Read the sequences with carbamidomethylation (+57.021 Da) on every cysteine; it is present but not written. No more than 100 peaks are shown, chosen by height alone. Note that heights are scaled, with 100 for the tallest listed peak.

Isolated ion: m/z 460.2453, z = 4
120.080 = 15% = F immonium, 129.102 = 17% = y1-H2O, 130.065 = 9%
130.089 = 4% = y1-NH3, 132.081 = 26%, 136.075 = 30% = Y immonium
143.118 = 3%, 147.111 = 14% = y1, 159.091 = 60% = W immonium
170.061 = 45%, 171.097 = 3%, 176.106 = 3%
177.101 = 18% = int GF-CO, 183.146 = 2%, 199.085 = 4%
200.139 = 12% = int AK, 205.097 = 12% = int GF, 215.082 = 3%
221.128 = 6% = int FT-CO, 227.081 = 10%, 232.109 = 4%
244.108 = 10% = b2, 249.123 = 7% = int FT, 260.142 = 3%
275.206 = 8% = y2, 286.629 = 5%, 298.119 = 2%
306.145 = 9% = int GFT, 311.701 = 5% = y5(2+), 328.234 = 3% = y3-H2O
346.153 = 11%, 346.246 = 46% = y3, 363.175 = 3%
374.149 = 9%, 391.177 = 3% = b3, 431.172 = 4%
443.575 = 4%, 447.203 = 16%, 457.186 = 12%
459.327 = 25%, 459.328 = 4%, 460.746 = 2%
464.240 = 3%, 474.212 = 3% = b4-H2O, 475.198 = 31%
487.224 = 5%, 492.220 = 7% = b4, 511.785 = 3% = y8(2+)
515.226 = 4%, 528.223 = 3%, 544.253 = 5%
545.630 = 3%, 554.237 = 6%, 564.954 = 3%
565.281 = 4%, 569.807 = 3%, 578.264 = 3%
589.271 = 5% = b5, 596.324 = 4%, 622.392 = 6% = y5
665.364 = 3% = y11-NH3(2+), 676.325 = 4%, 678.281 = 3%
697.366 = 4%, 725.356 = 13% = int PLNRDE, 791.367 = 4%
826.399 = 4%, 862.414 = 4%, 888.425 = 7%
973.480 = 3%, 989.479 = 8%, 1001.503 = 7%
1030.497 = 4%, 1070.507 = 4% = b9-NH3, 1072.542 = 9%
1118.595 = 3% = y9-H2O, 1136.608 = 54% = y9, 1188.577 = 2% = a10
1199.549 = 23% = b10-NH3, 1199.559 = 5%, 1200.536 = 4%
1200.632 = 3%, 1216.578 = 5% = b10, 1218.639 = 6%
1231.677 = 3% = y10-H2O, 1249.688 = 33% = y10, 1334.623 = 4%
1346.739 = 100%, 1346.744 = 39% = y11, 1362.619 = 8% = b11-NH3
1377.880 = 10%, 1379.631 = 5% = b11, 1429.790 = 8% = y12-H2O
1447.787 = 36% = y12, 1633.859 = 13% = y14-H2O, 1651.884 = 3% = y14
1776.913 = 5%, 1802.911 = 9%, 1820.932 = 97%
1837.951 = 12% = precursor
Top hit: WGFTPLNRDEYIAKK
Reliability: confident
Mods: none
Intensity explained: 49%
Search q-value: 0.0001
Order not fixed by the main ion series: R8-E10

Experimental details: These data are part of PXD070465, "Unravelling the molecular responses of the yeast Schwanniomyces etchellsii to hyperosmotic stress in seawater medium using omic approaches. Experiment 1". Proteolytic enzyme: trypsin. Instrument | TripleTOF 6600+.